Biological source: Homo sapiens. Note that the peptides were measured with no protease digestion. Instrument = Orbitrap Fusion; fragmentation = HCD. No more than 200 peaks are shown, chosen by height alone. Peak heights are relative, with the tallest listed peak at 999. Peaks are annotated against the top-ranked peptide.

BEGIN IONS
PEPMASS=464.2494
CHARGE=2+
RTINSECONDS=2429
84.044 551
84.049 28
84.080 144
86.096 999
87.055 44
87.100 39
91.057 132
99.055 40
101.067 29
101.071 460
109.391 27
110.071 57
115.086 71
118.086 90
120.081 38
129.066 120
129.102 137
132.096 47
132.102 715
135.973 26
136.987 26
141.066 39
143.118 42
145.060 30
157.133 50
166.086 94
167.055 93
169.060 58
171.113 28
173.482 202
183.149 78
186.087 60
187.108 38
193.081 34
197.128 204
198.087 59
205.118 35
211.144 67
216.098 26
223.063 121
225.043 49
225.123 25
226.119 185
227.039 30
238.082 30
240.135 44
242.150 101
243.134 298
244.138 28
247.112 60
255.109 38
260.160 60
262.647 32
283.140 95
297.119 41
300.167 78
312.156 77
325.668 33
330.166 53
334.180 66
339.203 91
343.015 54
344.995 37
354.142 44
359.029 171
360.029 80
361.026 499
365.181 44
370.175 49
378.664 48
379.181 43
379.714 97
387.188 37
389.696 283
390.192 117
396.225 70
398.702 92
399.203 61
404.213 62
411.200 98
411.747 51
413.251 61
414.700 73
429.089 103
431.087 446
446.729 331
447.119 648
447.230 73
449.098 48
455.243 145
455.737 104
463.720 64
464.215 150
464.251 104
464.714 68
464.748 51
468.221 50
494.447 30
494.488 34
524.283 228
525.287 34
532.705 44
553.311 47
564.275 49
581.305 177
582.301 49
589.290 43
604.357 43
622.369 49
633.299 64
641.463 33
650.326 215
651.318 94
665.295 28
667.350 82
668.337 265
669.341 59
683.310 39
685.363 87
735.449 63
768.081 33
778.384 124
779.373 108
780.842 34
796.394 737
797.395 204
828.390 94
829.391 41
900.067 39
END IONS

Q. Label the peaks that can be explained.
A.
- 132.10: y1
- 260.16: y2
- 404.21: y4
- 589.29: y6
- 211.14: b2
- 339.20: b3
- 396.23: b4
- 524.28: b5
- 581.31: b6
- 668.34: b7
- 796.39: b8
- 242.15: y2-18
- 243.13: y2-17
- 330.17: y3-17
- 387.19: y4-17
- 564.28: b6-17
- 650.33: b7-18
- 778.38: b8-18
- 779.37: b8-17
- 183.15: a2
- 553.31: a6
- 455.24: prec-18^2+
- 455.74: prec-17^2+
- 464.25: prec^2+
- 283.14: int(PQG)
- 411.20: int(PQGQ)
- 468.22: int(PQGQG)
- 84.04: imm Q-17
- 86.10: imm L/I
- 101.07: imm Q
- 87.10: imm L/I iso1
- 244.14: y2-17 iso1
- 464.75: prec^2+ iso1
- 525.29: b5 iso1
- 669.34: b7 iso1
- 797.40: b8 iso1

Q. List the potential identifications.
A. LPQGQGSQL
Est. probability: 0.98
Other candidates: none

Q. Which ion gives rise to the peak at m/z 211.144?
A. The peak at m/z 211.144 belongs to b2, i.e. the first 2 residues (LP), charge 1+.

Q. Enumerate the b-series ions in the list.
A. b2, b3, b4, b5, b6, b7 and b8.

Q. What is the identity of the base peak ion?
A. You are looking at imm L/I at m/z 86.096, which corresponds to the immonium ion of leucine or isoleucine.

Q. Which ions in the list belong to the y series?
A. y1, y2, y4 and y6.